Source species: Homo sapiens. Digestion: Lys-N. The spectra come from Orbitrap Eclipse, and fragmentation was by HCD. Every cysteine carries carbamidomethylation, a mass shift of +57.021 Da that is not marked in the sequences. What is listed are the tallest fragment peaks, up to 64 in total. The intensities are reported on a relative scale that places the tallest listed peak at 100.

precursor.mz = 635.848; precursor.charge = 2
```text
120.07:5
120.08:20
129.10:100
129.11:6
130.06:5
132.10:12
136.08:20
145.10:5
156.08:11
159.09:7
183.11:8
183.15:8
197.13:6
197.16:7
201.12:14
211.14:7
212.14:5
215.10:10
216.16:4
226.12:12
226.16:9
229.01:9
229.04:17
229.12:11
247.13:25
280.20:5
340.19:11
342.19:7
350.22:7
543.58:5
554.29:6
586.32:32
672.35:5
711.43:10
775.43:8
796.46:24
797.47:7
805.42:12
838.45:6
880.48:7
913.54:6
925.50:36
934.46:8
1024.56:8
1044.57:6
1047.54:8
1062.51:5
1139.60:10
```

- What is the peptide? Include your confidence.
  KSLGAEPLEVDL
How sure: firm

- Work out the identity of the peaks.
  y1 (132.10) | y2-H2O (229.12) | y2 (247.13) | internal EPL (340.19) | b7^2+ (342.19) | internal PLEVD (554.29) | b6 (586.32) | b8 (796.46) | b9 (925.50) | b10 (1024.56) | b11 (1139.60)

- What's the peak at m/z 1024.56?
  You are looking at b10 at m/z 1024.56, which corresponds to the first 10 residues (KSLGAEPLEV), charge 1+.

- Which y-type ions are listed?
  y1 and y2.

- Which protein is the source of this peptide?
  NAD(P) transhydrogenase, mitochondrial (NNT, Q13423), residues 267 to 278.

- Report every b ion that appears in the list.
  b6, b7, b8, b9, b10 and b11.